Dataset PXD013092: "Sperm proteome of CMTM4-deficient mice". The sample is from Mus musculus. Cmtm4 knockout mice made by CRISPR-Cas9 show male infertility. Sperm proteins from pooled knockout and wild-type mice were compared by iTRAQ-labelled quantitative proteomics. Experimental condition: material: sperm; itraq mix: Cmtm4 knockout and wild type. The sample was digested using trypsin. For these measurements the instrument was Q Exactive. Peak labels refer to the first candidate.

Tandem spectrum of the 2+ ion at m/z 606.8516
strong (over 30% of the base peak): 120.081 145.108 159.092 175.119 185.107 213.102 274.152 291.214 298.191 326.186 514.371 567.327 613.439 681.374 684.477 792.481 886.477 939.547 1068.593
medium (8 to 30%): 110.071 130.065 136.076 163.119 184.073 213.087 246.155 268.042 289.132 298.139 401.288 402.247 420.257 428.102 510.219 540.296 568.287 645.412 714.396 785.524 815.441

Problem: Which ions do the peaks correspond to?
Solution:
y1+ 175.119
y5+ 645.412
y6+ 792.481
y7+ 939.547
b1+ 274.152
b3+ 568.287
b4+ 681.374
y2-NH3+ 289.132
a1+ 246.155
a3+ 540.296
F immonium 120.081
cleaved tag 145.108

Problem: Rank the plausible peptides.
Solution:
1) [+144.1021]-EFFLLIMR (99%)